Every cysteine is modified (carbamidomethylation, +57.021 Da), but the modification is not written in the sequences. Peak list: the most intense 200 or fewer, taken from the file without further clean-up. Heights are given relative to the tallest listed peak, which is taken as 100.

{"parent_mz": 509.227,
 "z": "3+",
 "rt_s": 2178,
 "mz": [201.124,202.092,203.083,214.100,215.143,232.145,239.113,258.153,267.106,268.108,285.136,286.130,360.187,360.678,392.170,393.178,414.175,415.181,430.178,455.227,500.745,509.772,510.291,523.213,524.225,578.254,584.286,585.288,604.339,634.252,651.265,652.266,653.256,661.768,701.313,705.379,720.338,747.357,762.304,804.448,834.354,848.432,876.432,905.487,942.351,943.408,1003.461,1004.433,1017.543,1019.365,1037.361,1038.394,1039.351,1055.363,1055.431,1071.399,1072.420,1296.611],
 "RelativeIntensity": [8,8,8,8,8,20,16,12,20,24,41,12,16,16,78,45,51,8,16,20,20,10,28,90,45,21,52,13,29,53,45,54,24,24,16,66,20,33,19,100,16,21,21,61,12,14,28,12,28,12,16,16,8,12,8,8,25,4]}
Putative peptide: AVFHEYQQMCGR (almost certain, 99%)
Modified residues: only the fixed ones; Chemical formula: C65H96N20O19S2; Cleavages seen: 6 of 11; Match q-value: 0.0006; Measured neutral mass: 1524.659 Da; Order taken from the database: A1-E5, G11-R12
Peak identities:
y2 232.145
y3 392.170
y3 M+1 393.178
internal FHE 414.175
internal FHE M+1 415.181
y4 523.213
b5 584.286
b5 M+1 585.288
y5-NH3 634.252
y5 651.265
b6 747.357
y6-NH3 762.304
b8 1003.461

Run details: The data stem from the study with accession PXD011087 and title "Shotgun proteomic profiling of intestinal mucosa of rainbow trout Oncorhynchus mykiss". The biological source of the sample is Oncorhynchus mykiss. The sample: material: posterior intestinal mucosa; treatment: mock exposure (sterile tryptic soya broth); time: 3 days post exposure; extract: FASP tryptic digest. The digestion used trypsin. Which instrument? TripleTOF 5600.